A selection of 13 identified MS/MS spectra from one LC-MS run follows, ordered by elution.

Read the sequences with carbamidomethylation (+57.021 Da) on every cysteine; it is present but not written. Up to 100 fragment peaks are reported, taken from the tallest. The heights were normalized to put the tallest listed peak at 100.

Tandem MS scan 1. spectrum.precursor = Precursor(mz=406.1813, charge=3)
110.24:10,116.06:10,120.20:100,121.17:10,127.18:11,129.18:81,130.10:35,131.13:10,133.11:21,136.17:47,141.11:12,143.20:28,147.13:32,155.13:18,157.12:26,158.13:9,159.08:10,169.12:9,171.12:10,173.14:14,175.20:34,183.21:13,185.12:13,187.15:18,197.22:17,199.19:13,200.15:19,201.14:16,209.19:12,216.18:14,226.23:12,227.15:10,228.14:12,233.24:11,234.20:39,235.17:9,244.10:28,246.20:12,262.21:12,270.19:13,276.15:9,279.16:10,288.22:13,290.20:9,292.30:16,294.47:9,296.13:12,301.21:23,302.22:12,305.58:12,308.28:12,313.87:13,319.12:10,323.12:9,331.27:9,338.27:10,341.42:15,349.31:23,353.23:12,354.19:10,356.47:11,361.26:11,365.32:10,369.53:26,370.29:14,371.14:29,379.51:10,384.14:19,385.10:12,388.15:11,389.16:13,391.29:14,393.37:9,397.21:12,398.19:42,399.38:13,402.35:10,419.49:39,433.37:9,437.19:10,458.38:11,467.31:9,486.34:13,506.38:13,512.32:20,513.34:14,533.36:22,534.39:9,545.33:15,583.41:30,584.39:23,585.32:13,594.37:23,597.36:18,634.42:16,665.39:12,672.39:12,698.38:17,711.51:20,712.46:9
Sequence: KDPGFCYDSK
Confidence in the match: high
Alternatives: none
Share of listed intensity explained: 30%
From protein: CUB and zona pellucida-like domain-containing protein 1 (A0A913YRR3)
Species: Exaiptasia diaphana
Fragment matches:
- 147.13: y1 +K
- 234.20: y2 +S
- 349.31: y3 +D
- 175.20: y3(2+)
- 512.32: y4 +Y
- 672.39: y5 +C
- 244.10: b2 +KD
- 398.19: b4 +PG
- 545.33: b5 +F
- 353.23: b6(2+) +C
- 129.18: y1-18
- 216.18: a2 or y2-18
- 120.20: immonium F
- 136.17: immonium Y
- 399.38: b4 iso1

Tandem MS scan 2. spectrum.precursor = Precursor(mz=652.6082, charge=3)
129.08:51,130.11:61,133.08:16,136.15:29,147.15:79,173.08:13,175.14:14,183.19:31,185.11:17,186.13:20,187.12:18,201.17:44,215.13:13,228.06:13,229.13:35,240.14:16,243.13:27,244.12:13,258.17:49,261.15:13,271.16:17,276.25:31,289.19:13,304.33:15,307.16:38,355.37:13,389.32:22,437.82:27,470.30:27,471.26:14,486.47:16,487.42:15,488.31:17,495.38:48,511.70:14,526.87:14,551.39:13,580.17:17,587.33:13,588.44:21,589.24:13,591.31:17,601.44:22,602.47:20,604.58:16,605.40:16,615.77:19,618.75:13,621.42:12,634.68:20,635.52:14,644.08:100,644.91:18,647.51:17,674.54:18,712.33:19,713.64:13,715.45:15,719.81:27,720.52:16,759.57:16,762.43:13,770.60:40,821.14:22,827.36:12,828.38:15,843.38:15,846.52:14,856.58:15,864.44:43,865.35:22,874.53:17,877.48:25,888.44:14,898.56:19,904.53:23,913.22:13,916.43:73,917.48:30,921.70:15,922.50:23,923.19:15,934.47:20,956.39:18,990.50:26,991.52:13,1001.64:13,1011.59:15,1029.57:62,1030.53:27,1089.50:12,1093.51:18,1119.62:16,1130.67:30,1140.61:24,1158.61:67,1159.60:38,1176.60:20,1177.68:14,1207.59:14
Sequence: LDSTTCANHEDEIYCK
Confidence in the match: high
Alternatives: none
Share of listed intensity explained: 23%
From protein: LIM zinc-binding domain-containing protein (A0A913YTC3)
Species: Exaiptasia diaphana
Fragment matches:
- 147.15: y1 +K
- 307.16: y2 +C
- 470.30: y3 +Y
- 712.33: y5 +EI
- 827.36: y6 +D
- 956.39: y7 +E
- 1093.51: y8 +H
- 1207.59: y9 +N
- 604.58: y9(2+)
- 719.81: y11(2+) +CA
- 770.60: y12(2+) +T
- 821.14: y13(2+) +T
- 864.44: y14(2+) +S
- 229.13: b2 +LD
- 129.08: y1-18
- 289.19: y2-18
- 201.17: a2
- 136.15: immonium Y

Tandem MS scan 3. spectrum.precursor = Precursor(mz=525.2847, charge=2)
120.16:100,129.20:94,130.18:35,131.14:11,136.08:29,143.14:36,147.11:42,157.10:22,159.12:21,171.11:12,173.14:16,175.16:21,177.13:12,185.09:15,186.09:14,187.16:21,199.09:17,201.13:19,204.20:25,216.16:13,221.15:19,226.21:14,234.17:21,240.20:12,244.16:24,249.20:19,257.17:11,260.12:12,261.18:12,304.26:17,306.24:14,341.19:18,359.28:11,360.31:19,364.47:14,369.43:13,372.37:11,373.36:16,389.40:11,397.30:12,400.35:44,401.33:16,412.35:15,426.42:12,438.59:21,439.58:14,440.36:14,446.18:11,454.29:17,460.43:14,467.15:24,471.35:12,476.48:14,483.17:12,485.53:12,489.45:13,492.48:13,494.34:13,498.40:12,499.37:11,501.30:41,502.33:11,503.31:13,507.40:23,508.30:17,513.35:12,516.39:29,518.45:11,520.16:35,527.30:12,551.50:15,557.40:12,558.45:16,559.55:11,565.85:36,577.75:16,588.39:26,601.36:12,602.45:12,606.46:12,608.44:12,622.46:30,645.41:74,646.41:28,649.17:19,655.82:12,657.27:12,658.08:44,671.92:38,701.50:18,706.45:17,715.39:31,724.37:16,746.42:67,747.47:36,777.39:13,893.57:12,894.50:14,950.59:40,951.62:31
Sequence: VGFTGSTPVGK
Confidence in the match: high
Alternatives: none
Share of listed intensity explained: 33%
Fragment matches:
- 147.11: y1 +K
- 204.20: y2 +G
- 400.35: y4 +PV
- 501.30: y5 +T
- 588.39: y6 +S
- 645.41: y7 +G
- 746.42: y8 +T
- 893.57: y9 +F
- 950.59: y10 +G
- 157.10: b2 +VG
- 304.26: b3 +F
- 187.16: y2-17
- 129.20: a2 or y1-18
- 516.39: prec-18(2+)
- 120.16: immonium F
- 401.33: y4 iso1
- 502.33: y5 iso1
- 646.41: y7 iso1

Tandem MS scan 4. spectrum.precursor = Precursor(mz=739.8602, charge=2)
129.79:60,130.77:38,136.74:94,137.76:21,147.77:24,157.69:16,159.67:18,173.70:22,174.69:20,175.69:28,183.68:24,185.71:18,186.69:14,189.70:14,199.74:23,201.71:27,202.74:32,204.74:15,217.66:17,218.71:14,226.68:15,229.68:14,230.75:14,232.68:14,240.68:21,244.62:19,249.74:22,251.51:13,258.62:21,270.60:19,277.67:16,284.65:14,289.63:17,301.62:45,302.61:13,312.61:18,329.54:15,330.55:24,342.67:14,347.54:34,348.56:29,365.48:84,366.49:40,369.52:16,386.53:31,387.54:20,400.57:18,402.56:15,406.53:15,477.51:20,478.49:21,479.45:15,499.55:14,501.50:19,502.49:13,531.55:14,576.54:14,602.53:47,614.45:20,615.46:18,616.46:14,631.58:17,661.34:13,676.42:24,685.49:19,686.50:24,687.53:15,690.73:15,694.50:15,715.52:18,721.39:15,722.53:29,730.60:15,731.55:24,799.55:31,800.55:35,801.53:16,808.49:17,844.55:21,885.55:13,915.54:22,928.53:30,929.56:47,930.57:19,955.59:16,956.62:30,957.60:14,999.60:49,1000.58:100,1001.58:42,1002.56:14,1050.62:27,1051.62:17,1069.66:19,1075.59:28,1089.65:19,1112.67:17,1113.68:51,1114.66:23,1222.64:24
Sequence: EAEVNQNYELAAK
Confidence in the match: fairly high
Alternatives: none
Share of listed intensity explained: 5%
From protein: C2 domain-containing protein (A0A913X448)
Species: Exaiptasia diaphana
Fragment matches:
- 694.50: y6
- 347.54: y6(2+)
- 808.49: y7 +N
- 1050.62: y9 +NQ
- 1051.62: y9 iso1

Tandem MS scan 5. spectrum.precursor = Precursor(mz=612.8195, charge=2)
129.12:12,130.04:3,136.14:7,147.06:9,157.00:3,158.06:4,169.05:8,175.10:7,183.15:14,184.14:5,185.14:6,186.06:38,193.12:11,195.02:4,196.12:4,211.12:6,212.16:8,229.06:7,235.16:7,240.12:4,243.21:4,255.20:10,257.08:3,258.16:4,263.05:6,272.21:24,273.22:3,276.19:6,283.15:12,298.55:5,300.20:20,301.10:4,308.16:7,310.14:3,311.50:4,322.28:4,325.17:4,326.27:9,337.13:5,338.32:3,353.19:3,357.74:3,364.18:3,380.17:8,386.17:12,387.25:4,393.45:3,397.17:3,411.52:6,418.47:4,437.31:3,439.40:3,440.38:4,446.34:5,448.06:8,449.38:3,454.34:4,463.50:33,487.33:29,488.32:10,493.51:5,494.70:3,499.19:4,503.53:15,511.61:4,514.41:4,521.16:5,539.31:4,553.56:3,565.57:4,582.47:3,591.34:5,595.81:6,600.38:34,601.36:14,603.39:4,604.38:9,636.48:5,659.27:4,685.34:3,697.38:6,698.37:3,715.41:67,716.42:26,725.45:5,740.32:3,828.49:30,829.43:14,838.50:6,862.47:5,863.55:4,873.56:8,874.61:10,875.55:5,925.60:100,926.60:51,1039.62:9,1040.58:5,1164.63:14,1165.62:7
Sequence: ANNPIDITNPR
Confidence in the match: high
Alternatives: none
Share of listed intensity explained: 59%
From protein: Uncharacterized protein (A0A913Y2I3)
Species: Exaiptasia diaphana
Fragment matches:
- 175.10: y1 +R
- 386.17: y3 +NP
- 487.33: y4 +T
- 600.38: y5 +I
- 715.41: y6 +D
- 828.49: y7 +I
- 925.60: y8 +P
- 463.50: y8(2+)
- 1039.62: y9 +N
- 186.06: b2 +AN
- 300.20: b3 +N
- 397.17: b4 +P
- 255.20: y2-17
- 582.47: y5-18
- 697.38: y6-18
- 169.05: b2-17
- 283.15: b3-17
- 380.17: b4-17
- 272.21: y2 or a3
- 488.32: y4 iso1
- 601.36: y5 iso1
- 716.42: y6 iso1
- 829.43: y7 iso1
- 926.60: y8 iso1
- 1040.58: y9 iso1

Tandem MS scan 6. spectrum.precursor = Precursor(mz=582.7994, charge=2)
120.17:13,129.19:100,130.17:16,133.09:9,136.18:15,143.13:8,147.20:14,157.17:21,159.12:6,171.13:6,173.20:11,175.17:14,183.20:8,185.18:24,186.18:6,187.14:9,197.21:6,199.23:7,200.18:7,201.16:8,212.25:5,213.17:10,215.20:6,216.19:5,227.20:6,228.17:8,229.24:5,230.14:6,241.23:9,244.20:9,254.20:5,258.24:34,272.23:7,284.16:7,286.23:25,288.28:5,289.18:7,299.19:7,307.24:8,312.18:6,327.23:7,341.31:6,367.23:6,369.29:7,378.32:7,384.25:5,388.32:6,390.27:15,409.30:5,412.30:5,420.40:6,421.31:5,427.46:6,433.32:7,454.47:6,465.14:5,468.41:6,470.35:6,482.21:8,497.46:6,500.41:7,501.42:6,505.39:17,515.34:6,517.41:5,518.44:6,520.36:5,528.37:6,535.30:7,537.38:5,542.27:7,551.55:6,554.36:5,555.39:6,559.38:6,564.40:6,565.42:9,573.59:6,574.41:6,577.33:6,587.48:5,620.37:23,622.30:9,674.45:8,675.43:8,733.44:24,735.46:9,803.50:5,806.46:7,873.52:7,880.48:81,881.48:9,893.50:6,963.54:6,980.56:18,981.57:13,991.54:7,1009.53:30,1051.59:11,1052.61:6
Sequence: IASSALSDICK
Confidence in the match: high
Alternatives: none
Share of listed intensity explained: 30%
From protein: Sperm-associated antigen 6 (A0A913XEV6)
Species: Exaiptasia diaphana
Fragment matches:
- 147.20: y1 +K
- 307.24: y2 +C
- 420.40: y3 +I
- 535.30: y4 +D
- 622.30: y5 +S
- 735.46: y6 +L
- 806.46: y7 +A
- 893.50: y8 +S
- 980.56: y9 +S
- 1051.59: y10 +A
- 185.18: b2 +IA
- 272.23: b3 +S
- 129.19: y1-18
- 289.18: y2-18
- 963.54: y9-17
- 254.20: b3-18
- 341.31: b4-18
- 412.30: b5-18
- 157.17: a2
- 244.20: a3
- 515.34: a6
- 981.57: y9 iso1
- 1052.61: y10 iso1

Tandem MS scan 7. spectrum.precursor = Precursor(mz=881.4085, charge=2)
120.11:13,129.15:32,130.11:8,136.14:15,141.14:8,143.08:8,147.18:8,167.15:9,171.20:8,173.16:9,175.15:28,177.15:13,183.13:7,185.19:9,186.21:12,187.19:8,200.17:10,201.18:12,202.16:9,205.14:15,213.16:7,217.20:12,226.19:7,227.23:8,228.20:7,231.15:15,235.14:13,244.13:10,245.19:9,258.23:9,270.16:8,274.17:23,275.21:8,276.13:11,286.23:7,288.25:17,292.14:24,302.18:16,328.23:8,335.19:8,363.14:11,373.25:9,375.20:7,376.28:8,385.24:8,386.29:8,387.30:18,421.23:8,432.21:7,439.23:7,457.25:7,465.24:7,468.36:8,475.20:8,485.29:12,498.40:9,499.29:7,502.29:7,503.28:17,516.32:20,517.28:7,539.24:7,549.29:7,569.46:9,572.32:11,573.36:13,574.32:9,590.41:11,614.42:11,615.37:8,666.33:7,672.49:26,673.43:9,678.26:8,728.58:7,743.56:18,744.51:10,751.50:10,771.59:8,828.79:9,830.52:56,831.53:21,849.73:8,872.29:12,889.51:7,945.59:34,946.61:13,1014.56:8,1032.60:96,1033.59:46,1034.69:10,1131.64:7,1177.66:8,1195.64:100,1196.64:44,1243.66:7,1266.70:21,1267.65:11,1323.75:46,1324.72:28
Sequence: GFSM[Oxidation]GAYSDSAGVEVIR
Confidence in the match: high
Alternatives: none
Share of listed intensity explained: 57%
Fragment matches:
- 175.15: y1 +R
- 288.25: y2 +I
- 387.30: y3 +V
- 516.32: y4 +E
- 672.49: y6 +GV
- 743.56: y7 +A
- 830.52: y8 +S
- 945.59: y9 +D
- 1032.60: y10 +S
- 1195.64: y11 +Y
- 1266.70: y12 +A
- 1323.75: y13 +G
- 205.14: b2 +GF
- 292.14: b3 +S
- 439.23: b4 +M[Oxidation]
- 270.16: y2-18
- 1014.56: y10-18
- 1177.66: y11-18
- 274.17: b3-18
- 421.23: b4-18
- 549.29: b6-18
- 177.15: a2
- 468.36: a5
- 539.24: a6
- 120.11: immonium F
- 136.14: immonium Y
- 517.28: y4 iso1
- 673.43: y6 iso1
- 744.51: y7 iso1
- 831.53: y8 iso1
- 946.61: y9 iso1
- 1033.59: y10 iso1
- 1196.64: y11 iso1
- 1267.65: y12 iso1
- 1324.72: y13 iso1

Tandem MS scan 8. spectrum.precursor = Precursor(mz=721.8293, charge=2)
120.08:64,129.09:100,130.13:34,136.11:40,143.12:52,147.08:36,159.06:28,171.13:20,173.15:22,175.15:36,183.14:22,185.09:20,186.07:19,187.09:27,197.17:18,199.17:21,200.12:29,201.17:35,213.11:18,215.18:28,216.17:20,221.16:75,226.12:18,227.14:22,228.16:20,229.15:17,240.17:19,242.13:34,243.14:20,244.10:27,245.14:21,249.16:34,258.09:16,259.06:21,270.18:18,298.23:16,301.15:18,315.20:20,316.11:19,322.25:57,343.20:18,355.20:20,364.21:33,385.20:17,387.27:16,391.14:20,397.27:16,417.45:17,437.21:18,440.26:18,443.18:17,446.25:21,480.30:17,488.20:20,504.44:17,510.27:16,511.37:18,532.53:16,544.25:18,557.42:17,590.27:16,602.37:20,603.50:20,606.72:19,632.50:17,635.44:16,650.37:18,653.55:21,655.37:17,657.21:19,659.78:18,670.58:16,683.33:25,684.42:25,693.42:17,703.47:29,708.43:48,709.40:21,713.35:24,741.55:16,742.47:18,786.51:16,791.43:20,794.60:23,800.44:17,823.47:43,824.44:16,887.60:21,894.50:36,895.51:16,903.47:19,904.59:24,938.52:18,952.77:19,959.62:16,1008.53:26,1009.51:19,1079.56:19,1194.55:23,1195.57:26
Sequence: TFDANADGTIDFR
Confidence in the match: high
Alternatives: none
Share of listed intensity explained: 24%
From protein: EF-hand domain-containing protein (A0A913YF21)
Species: Exaiptasia diaphana
Fragment matches:
- 175.15: y1 +R
- 322.25: y2 +F
- 437.21: y3 +D
- 708.43: y6 +GTI
- 823.47: y7 +D
- 894.50: y8 +A
- 1008.53: y9 +N
- 1079.56: y10 +A
- 1194.55: y11 +D
- 249.16: b2 +TF
- 364.21: b3 +D
- 221.16: a2
- 120.08: immonium F
- 709.40: y6 iso1
- 824.44: y7 iso1
- 895.51: y8 iso1
- 1009.51: y9 iso1

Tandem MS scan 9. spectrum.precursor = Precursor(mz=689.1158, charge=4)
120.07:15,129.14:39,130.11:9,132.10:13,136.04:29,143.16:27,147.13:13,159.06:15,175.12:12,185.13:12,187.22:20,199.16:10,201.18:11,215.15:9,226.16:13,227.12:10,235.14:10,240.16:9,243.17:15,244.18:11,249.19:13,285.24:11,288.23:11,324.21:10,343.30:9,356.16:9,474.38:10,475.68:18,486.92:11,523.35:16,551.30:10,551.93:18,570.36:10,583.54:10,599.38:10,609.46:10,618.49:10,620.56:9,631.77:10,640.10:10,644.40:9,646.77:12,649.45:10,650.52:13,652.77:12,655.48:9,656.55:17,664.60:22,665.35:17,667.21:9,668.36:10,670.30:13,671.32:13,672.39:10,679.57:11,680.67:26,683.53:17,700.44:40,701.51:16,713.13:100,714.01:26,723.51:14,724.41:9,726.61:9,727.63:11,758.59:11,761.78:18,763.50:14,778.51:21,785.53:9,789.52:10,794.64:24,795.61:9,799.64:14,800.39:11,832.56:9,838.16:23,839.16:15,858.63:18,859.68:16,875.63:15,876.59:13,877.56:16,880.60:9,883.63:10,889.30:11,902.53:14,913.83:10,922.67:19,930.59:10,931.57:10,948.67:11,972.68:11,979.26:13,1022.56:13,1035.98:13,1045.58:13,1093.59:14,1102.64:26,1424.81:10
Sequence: NQDLNVLLQKYPPEEGSKPESVIR
Confidence in the match: high
Alternatives: none
Share of listed intensity explained: 25%
From protein: Neurexin-4 (A0A913WRN9)
Species: Exaiptasia diaphana
Fragment matches:
- 175.12: y1 +R
- 288.23: y2 +I
- 474.38: y4 +SV
- 700.44: y6 +PE
- 972.68: y9 +GSK
- 664.60: y12(2+) +PEE
- 1424.81: y13 +P
- 713.13: y13(2+)
- 794.64: y14(2+) +Y
- 858.63: y15(2+) +K
- 922.67: y16(2+) +Q
- 979.26: y17(2+) +L
- 243.17: b2 +NQ
- 215.15: a2
- 136.04: immonium Y
- 701.51: y6 iso1

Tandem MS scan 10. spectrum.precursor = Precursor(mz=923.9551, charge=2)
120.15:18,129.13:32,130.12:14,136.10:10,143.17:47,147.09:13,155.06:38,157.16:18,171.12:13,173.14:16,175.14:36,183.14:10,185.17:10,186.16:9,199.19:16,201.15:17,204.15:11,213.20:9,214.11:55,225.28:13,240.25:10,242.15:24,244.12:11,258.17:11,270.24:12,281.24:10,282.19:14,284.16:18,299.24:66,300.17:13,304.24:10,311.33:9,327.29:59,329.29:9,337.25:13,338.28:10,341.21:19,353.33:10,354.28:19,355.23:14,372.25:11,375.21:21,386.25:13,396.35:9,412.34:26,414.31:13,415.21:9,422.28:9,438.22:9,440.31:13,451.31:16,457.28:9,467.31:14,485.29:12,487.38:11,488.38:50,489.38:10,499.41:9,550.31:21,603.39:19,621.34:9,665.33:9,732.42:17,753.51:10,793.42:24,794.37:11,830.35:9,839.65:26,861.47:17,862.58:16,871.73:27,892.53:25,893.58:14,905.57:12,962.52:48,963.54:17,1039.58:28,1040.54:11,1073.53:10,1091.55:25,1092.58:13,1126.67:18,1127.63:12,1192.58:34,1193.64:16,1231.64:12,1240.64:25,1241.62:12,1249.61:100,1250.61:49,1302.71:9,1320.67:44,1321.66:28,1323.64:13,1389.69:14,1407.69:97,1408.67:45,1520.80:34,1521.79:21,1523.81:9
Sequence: GVGIISAGTETEEDIAER
Confidence in the match: high
Alternatives: none
Share of listed intensity explained: 53%
Fragment matches:
- 175.14: y1 +R
- 304.24: y2 +E
- 375.21: y3 +A
- 488.38: y4 +I
- 603.39: y5 +D
- 732.42: y6 +E
- 861.47: y7 +E
- 962.52: y8 +T
- 1091.55: y9 +E
- 1192.58: y10 +T
- 1249.61: y11 +G
- 1320.67: y12 +A
- 1407.69: y13 +S
- 1520.80: y14 +I
- 157.16: b2 +GV
- 214.11: b3 +G
- 327.29: b4 +I
- 440.31: b5 +I
- 1073.53: y9-18
- 1231.64: y11-18
- 1389.69: y13-18
- 422.28: b5-18
- 129.13: a2
- 299.24: a4
- 412.34: a5
- 499.41: a6
- 489.38: y4 iso1
- 963.54: y8 iso1
- 1092.58: y9 iso1
- 1193.64: y10 iso1
- 1250.61: y11 iso1
- 1321.66: y12 iso1
- 1408.67: y13 iso1
- 1521.79: y14 iso1

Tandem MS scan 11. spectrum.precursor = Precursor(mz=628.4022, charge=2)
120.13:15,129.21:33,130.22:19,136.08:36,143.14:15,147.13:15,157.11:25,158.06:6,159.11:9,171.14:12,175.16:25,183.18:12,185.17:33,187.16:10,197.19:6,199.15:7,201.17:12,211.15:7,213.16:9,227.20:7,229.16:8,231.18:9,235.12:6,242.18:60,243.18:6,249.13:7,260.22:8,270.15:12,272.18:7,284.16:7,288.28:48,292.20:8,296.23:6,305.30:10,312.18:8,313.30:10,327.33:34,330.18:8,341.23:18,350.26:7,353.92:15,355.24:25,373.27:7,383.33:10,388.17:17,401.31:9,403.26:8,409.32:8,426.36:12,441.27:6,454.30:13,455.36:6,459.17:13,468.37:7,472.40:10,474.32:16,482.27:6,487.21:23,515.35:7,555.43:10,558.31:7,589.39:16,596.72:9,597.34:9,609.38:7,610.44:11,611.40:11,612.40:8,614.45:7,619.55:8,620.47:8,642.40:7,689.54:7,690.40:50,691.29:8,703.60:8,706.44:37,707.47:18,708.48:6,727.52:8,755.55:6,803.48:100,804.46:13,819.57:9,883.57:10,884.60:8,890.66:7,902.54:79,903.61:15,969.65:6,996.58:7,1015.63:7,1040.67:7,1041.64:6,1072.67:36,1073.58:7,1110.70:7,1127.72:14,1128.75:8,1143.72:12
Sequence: KSAELLLQLLK
Confidence in the match: fairly high
Alternatives: none
Share of listed intensity explained: 19%
Fragment matches:
- 147.13: y1 +K
- 260.22: y2 +L
- 373.27: y3 +L
- 727.52: y6 +LLQ
- 969.65: y8 +EL
- 1040.67: y9 +A
- 1127.72: y10 +S
- 642.40: b6
- 755.55: b7 +L
- 883.57: b8 +Q
- 996.58: b9 +L
- 129.21: y1-18
- 242.18: y2-18
- 355.24: y3-18
- 1110.70: y10-17
- 199.15: b2-17
- 270.15: b3-17
- 388.17: a4
- 619.55: prec-18(2+)
- 1128.75: y10 iso1

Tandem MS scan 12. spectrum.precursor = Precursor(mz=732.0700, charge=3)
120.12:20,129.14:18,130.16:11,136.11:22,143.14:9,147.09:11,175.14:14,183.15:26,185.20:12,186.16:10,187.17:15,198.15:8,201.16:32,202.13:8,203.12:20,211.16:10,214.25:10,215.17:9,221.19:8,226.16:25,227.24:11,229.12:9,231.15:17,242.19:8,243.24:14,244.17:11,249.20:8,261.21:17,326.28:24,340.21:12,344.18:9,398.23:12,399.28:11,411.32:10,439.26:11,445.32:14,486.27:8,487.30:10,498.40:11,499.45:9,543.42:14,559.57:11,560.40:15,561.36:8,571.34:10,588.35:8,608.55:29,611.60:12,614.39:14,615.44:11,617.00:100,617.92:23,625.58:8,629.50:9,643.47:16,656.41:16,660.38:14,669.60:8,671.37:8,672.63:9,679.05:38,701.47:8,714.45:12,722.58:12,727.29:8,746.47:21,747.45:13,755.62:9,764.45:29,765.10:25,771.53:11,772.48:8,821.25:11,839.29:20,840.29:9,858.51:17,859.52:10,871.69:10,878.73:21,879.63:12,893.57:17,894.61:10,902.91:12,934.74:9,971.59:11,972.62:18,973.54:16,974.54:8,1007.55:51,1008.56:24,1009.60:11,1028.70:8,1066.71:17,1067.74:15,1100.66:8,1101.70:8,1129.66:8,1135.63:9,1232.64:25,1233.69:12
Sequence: DIPIDLPSVDTAVSKPAASGLK
Confidence in the match: high
Alternatives: none
Share of listed intensity explained: 21%
From protein: Peroxisomal multifunctional enzyme type 2 (A0A913Y5X7)
Species: Exaiptasia diaphana
Fragment matches:
- 147.09: y1 +K
- 643.47: y7
- 771.53: y8 +K
- 858.51: y9 +S
- 1028.70: y11 +AV
- 1129.66: y12 +T
- 672.63: y14(2+) +VD
- 821.25: y17(2+) +LPS
- 878.73: y18(2+) +D
- 229.12: b2 +DI
- 326.28: b3 +P
- 439.26: b4 +I
- 129.14: y1-18
- 242.19: y2-18
- 243.24: y2-17
- 211.16: b2-18
- 746.47: b7-18
- 201.16: a2
- 764.45: b7 or y16(2+)
- 747.45: b7-18 iso1
- 859.52: y9 iso1

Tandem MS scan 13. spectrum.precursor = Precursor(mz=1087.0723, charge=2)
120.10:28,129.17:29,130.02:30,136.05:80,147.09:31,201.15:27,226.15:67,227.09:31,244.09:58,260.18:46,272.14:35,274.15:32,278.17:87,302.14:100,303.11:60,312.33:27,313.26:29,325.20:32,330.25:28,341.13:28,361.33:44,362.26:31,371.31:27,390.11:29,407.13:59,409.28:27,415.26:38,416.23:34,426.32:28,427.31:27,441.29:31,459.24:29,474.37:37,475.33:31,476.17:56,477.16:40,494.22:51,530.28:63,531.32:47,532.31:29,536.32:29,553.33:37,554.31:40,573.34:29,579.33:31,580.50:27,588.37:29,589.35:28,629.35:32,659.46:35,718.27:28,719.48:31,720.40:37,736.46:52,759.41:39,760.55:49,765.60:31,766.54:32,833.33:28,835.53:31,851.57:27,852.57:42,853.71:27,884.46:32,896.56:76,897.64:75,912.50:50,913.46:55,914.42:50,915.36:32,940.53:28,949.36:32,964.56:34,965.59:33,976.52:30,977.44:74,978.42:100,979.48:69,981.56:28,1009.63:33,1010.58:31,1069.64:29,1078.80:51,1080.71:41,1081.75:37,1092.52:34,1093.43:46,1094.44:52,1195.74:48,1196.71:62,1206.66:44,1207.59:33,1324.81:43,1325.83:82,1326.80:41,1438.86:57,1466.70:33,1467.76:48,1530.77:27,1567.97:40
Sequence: YNESLELEDAIHTAILTLK
Confidence in the match: high
Alternatives: none
Share of listed intensity explained: 27%
From protein: Proteasome subunit alpha type (A0A913X4F4)
Species: Exaiptasia diaphana
Fragment matches:
- 147.09: y1 +K
- 260.18: y2 +L
- 361.33: y3 +T
- 474.37: y4 +L
- 759.41: y7 +TAI
- 896.56: y8 +H
- 1009.63: y9 +I
- 1080.71: y10 +A
- 1195.74: y11 +D
- 1324.81: y12 +E
- 719.48: y13(2+) +L
- 278.17: b2 +YN
- 407.13: b3 +E
- 494.22: b4 +S
- 736.46: b6 +LE
- 978.42: b8 +LE
- 1093.43: b9 +D
- 129.17: y1-18
- 130.02: y1-17
- 390.11: b3-17
- 476.17: b4-18
- 718.27: b6-18
- 979.48: b8 iso1

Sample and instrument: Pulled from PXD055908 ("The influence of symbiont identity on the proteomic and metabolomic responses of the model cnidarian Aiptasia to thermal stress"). The sample comes from Exaiptasia diaphana. The study asks how the identity of the dinoflagellate symbiont (native Breviolum minutum versus non-native Symbiodinium microadriaticum or Durusdinium trenchii) shapes the host proteome and metabolome response of the anemone Aiptasia to heat stress. Inoculated anemones were kept at control temperature or ramped to 32 °C, with 5 replicate jars per symbiont and temperature, and the host fraction was analysed. Recorded for this sample: material: host tissue fraction (symbionts removed). Proteolysis: trypsin. Fragmentation was carried out by HCD, with Orbitrap Fusion Lumos as the instrument. Fragment masses are of low resolution, good to about 0.5 m/z.